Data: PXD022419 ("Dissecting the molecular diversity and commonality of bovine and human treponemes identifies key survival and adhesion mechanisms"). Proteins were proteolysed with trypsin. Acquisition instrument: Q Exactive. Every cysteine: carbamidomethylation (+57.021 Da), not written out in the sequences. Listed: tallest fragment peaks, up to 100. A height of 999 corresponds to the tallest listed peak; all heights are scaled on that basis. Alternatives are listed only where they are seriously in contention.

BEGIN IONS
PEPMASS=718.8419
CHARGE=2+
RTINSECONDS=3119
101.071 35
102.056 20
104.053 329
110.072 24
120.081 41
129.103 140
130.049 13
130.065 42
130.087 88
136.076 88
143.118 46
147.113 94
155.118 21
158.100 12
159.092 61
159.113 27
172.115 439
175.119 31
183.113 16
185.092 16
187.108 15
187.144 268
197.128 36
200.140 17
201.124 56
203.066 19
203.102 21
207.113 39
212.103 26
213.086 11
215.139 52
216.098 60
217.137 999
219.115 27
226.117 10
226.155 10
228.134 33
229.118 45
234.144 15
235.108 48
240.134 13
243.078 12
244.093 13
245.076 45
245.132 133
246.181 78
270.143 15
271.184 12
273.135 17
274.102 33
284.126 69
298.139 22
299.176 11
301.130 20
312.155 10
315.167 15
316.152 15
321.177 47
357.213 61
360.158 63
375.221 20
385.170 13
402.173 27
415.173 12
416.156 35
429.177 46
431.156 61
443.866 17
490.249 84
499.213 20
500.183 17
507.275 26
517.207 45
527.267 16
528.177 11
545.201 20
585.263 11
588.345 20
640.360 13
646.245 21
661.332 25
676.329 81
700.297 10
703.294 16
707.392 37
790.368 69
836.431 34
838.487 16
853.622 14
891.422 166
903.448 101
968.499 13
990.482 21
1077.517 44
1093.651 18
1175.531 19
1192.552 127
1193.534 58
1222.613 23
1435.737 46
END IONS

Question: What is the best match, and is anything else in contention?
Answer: MIDSVTNWDEVK (99%)

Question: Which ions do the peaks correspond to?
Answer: 217.137 = a2, 104.053 = immonium M, 891.422 = y7, 129.103 = y1-18, 245.132 = b2, 1192.552 = y10, 147.113 = y1, 130.087 = y1-17, 490.249 = y4, 676.329 = y5, 246.181 = y2, 790.368 = y6, 360.158 = b3, 357.213 = y3-18, 159.092 = immonium W, 431.156 = int WDE, 216.098 = int TN, 201.124 = int VT, 429.177 = b4-18, 517.207 = int TNWD, 245.076 = int DE, 229.118 = int ID, 1077.517 = y9, 416.156 = int NWD, 159.113 = int SV-28, 298.139 = int IDS-18, 990.482 = y8, 375.221 = y3, 301.130 = int NW, 102.056 = immonium E, 545.201 = int NWDE, 1175.531 = y10-17, 203.066 = int DS, 273.135 = int NW-28, 183.113 = int VT-18, 316.152 = int IDS, 187.108 = int SV, 315.167 = int VTN

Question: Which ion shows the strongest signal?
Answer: mz=217.137; ion=a2; description=the first 2 residues (MI), charge 1+, minus CO